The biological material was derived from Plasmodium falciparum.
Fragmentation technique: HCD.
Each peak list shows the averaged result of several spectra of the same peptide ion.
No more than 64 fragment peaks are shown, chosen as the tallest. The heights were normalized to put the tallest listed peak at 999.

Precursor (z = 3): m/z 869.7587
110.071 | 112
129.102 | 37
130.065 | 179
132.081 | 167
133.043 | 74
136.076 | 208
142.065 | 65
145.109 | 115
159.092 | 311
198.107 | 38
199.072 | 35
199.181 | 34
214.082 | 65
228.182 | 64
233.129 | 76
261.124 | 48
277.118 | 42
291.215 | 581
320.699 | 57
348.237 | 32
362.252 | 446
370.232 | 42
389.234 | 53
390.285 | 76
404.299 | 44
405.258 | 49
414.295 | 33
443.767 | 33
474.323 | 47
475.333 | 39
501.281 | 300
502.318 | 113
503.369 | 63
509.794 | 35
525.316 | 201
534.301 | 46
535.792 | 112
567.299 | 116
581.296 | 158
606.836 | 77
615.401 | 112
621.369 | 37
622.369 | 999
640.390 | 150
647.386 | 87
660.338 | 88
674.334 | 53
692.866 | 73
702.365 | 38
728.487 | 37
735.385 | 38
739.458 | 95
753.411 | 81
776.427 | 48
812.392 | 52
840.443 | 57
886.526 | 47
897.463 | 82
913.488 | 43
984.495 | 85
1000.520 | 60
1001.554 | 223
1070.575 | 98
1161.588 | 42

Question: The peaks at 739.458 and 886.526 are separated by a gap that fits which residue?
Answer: The step is 147.068; phenylalanine (F) has residue mass 147.068 and matches it.

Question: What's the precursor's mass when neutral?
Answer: 2606.254 Da, the result of (m/z minus 1.00728) times 3.

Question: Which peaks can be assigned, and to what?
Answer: y1 +K[+144.1021] (291.215), y2 +A (362.252), y3 +Y (525.316), y4 +P (622.369), y5 +M (753.411), y6 +S (840.443), y7 +G (897.463), y8 +S (984.495), b2 +[+144.1021]-RI (414.295), b4 +PE (640.390), b4^2+ (320.699), b5 +V (739.458), b5^2+ (370.232), b6 +F (886.526), b6^2+ (443.767), b7 +D (1001.554), b7^2+ (501.281), b8 +C[+57.0215] (1161.588), b8^2+ (581.296), b9^2+ +W (674.334), b11^2+ +FE (812.392), internal PY-CO (233.129), internal PY (261.124), internal FE (277.118), imm C(cam) (133.043), imm Y (136.076), imm W (159.092), whole tag (145.109)

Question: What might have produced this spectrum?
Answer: [+144.1021]-RIPEVFDC[+57.0215]WFESGSMPYAK[+144.1021] (prob. 0.99)

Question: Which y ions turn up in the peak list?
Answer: y1, y2, y3, y4, y5, y6, y7 and y8.

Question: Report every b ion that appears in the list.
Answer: b2, b4, b5, b6, b7, b8, b9 and b11.

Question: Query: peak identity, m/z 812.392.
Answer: The ion b11^2+ accounts for m/z 812.392: the first 11 residues (RIPEVFDCWFE), charge 2+.